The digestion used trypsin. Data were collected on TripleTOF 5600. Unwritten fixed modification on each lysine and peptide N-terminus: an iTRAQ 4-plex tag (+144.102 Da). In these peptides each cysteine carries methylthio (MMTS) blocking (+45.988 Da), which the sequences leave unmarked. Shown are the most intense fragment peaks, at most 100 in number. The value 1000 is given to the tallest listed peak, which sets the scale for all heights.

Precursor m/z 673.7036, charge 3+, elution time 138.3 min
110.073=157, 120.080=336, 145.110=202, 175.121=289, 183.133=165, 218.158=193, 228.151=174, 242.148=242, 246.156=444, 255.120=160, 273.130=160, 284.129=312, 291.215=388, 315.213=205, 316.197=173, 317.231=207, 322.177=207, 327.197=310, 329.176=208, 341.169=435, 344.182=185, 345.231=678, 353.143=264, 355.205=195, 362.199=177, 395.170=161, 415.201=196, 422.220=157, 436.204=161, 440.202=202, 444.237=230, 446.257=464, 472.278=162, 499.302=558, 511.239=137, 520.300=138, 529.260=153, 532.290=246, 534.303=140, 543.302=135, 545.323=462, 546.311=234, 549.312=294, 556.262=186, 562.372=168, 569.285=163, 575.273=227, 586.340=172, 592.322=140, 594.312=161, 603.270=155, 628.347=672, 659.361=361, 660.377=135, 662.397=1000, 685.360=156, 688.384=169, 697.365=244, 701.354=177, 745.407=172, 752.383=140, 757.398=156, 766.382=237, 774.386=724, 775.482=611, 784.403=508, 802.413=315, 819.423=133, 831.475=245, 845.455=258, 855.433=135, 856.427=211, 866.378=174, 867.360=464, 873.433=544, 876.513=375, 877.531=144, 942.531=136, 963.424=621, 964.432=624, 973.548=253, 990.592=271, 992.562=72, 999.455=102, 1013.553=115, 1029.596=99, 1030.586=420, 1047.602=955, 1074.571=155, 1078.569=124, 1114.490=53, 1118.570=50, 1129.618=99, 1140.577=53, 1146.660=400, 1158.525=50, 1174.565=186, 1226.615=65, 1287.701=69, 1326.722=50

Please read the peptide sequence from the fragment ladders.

Since the precursor at m/z 673.7036 has charge 3+, its neutral mass is 2018.089 Da.

Series: y; read from: C-terminus; start: water plus a proton (19.018):
y1 175.121: +156.103 = R
y? 549.312: +374.191 = an unassigned stretch
y? 662.397: +113.085 = L/I
y? 775.482: +113.085 = L/I
y? 990.592: +215.110 = tentatively N + T, or Q + S, order unknown
y? 1047.602: +57.010 = G
y? 1146.660: +99.058 = V
The whole peptide (MH+) lies 872.44 above the last y ion, matching an unassigned stretch

b fragments, read from the N-terminus, starting with one proton (1.007):
b1 246.156: +245.149 = T with the terminal +144.10
b2 345.231: +99.075 = V
b4 499.302: +154.071 = tentatively G + P, order unknown
b5 628.347: +129.045 = E
b7 802.413: +174.066 = possibly S + S
b8 873.433: +71.020 = A

So far the sequence reads TV[154.071 Da]E[174.066 Da]AVG[215.110 Da]LL[374.191 Da]R, with masses in place of the unread parts. Leu and Ile weigh the same, so both are written L.

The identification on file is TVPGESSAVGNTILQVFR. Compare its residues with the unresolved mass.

The gap of 154.071 is PG, calculated 154.074.
The gap of 174.066 is SS, calculated 174.064.
The gap of 215.110 is NT, calculated 215.091.
The gap of 374.191 is QVF, calculated 374.195.
The whole peptide comes to 2018.092 Da, against 2018.089 measured.

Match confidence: 99%
Peak assignments: 120.080 Imm-F | 145.110 intact tag | 175.121 y1 | 218.158 a1 | 246.156 b1 | 317.231 a2 | 345.231 b2 | 499.302 b4 | 532.290 y4-NH3 | 549.312 y4 | 628.347 b5 | 662.397 y5 | 697.365 b6-H2O | 752.383 y14-NH3(2+) | 775.482 y6 | 784.403 b7-H2O | 802.413 b7 | 845.455 a8 | 855.433 b8-H2O | 873.433 b8 | 973.548 y8-NH3 | 990.592 y8 | 1029.596 y9-H2O | 1030.586 y9-NH3 | 1047.602 y9 | 1129.618 y10-NH3 | 1146.660 y10 | 1226.615 b12-H2O | 1287.701 y12-NH3